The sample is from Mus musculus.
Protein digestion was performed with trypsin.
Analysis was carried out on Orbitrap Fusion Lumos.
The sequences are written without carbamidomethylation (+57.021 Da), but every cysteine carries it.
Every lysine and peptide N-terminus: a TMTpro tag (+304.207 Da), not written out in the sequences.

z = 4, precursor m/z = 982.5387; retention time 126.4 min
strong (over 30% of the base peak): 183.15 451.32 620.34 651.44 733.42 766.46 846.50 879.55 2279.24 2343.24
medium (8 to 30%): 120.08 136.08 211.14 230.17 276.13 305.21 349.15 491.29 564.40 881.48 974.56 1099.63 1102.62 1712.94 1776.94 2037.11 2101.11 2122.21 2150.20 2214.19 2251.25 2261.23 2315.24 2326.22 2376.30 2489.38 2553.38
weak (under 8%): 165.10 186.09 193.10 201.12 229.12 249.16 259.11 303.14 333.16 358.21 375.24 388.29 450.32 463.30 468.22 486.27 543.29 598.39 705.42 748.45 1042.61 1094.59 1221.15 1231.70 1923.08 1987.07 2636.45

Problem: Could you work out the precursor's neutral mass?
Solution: 3926.126 Da; that is (m/z − 1.00728) times 4.

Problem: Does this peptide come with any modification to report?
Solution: Yes. What should be reported: oxidation on M7.

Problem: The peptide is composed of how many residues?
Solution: Residues: 28.

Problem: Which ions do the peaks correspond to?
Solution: y1+ +K 451.32, y2+ +L 564.40, y3+ +S 651.44, y4+ +D 766.46, y5+ +I 879.55, y6+ +Y 1042.61, y7+ +G 1099.63, b1+ +W 491.29, b2+ +E 620.34, b3+ +L 733.42, b4+ +L 846.50, b5+ +Q 974.56, b6+ +Q 1102.62, b12+ 1776.94, b14+ +PI 1987.07, b15+ +N 2101.11, b16+ +L 2214.19, b17+ +E 2343.24, b19+ +PI 2553.38, y4-H2O+ 748.45, y15-NH3+ 2037.11, b12-CH4SO+ 1712.94, b14-CH4SO+ 1923.08, b16-CH4SO+ 2150.20, b17-CH4SO+ 2279.24, b17-NH3+ 2326.22, b18-CH4SO+ 2376.30, b19-CH4SO+ 2489.38, b20-CH4SO+ 2636.45, a1+ 463.30, a3+ 705.42, a17+ 2315.24, int. PI-CO 183.15, int. QG 186.09, int. SL 201.12, int. PI 211.14, int. ID 229.12, int. FQ 276.13, int. FQG 333.16, int. QGY 349.15, int. PIF 358.21, int. PIFQ 486.27, int. PIFQG 543.29, imm. F 120.08, imm. Y 136.08, intact tag 305.21

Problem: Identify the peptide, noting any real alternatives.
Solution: WELLQQM(+15.99)NVGTRPINLEPIFQGYIDSLK, 0.99

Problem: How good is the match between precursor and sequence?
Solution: Expected m/z 982.5388; deviation -0.1 ppm.

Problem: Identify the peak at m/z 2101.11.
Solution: The peak at m/z 2101.11 is the ion b15+, which here means the first 15 residues (WELLQQMNVGTRPIN), charge 1+.